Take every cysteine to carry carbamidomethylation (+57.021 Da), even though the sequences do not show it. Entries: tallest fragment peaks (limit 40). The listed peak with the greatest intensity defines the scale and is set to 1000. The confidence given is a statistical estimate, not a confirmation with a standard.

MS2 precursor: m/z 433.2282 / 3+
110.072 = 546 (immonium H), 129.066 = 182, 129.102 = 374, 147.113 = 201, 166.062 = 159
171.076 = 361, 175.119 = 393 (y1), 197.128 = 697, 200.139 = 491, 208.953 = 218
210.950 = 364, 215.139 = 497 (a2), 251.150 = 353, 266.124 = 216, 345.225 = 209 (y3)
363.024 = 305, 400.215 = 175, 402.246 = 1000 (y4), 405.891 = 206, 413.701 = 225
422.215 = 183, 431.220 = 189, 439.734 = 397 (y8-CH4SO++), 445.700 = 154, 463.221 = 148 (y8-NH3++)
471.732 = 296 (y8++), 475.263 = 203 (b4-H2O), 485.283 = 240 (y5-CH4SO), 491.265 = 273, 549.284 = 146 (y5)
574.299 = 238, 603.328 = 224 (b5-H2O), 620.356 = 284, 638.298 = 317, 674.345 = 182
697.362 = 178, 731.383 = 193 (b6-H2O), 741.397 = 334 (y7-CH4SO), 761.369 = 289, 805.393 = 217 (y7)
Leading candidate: EIIHQQM[+15.9949]GGLR
Reliability: 99%
Other possibilities: none in contention
PTMs: oxidation on M7; Chemical formula: C54H92N18O17S; Monoisotopic mass: 1296.6609 Da; Mass error: +1.5 ppm; Matched intensity: 43%; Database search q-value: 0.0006; Protein: Inosine-5'-monophosphate dehydrogenase (guaB, Q9KTW3); Position in protein: 431-441; Precursor neutral mass: 1296.663 Da; Order not fixed by the main ion series: E1-I3, G9-L10

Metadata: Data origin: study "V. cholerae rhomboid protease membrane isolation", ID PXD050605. The biological material was derived from Vibrio cholerae O1 biovar El Tor str. N16961. Conditions of this sample: strain: N16961; material: membrane fraction; fraction: gel band 10. The peptides come from proteins digested with trypsin. Which instrument? Orbitrap Fusion Lumos.